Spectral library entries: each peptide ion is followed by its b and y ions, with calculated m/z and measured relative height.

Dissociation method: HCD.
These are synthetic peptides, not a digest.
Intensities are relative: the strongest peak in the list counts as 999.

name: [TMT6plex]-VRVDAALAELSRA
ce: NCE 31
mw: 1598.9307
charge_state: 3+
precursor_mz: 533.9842
Product m/z Abund       annotation
===================================
243.174     40          b2++
350.221     999         b4++
385.740     50          b5++
421.258     60          b6++
446.272     120         y4+
477.800     140         b7++
513.319     160         b8++
575.315     120         y5+
577.840     260         b9++
634.382     80          b10++
646.352     150         y6+
677.898     30          b11++
759.436     70          y7+
830.473     60          y8+
841.509     20          b6+
901.510     300         y9+
1115.605    20          y11+

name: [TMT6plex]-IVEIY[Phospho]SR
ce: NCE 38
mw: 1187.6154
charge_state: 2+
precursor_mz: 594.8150
Product m/z Abund       annotation
===================================
175.119     829         y1+
262.151     160         y2+
343.254     999         b1+
442.323     440         b2+
505.181     140         y3+
571.365     869         b3+
618.265     360         y4+
684.449     490         b4+
747.307     90          y5+
846.376     380         y6+
927.479     100         b5+

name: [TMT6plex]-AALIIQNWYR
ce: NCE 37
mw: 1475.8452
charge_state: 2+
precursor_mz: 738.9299
Product m/z Abund       annotation
===================================
175.119     589         y1+
301.207     569         b1+
338.182     130         y2+
372.244     629         b2+
485.328     819         b3+
524.262     70          y3+
598.413     999         b4+
638.305     80          y4+
711.497     519         b5+
766.363     160         y5+
839.555     290         b6+
879.447     300         y6+
953.598     440         b7+
992.531     270         y7+
1105.615    260         y8+
1139.677    60          b8+
1176.652    410         y9+
1302.741    160         b9+

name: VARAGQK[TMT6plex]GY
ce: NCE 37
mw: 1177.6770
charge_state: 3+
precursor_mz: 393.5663
Product m/z Abund       annotation
===================================
171.113     110         b2+
182.081     999         y1+
239.103     430         y2+
327.214     150         b3+
455.272     230         b5+
470.798     230         b7++
499.309     150         b8++
504.793     120         y7++
540.312     949         y8++
583.331     190         b6+
596.361     529         y3+
852.478     180         y6+

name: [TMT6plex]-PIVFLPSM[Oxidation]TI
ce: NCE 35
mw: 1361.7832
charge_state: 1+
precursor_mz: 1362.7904
Product m/z Abund       annotation
===================================
327.223     20          b1+
440.307     559         b2+
539.375     889         b3+
564.270     30          y5+
686.444     999         b4+
799.528     330         b5+
983.613     10          b7+

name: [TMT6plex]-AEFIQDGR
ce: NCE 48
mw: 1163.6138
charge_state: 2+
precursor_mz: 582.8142
Product m/z Abund       annotation
===================================
175.119     200         y1+
232.140     999         y2+
301.207     180         b1+
347.167     30          y3+
430.250     410         b2+
475.226     10          y4+
577.318     190         b3+
588.310     10          y5+
690.402     30          b4+
735.378     20          y6+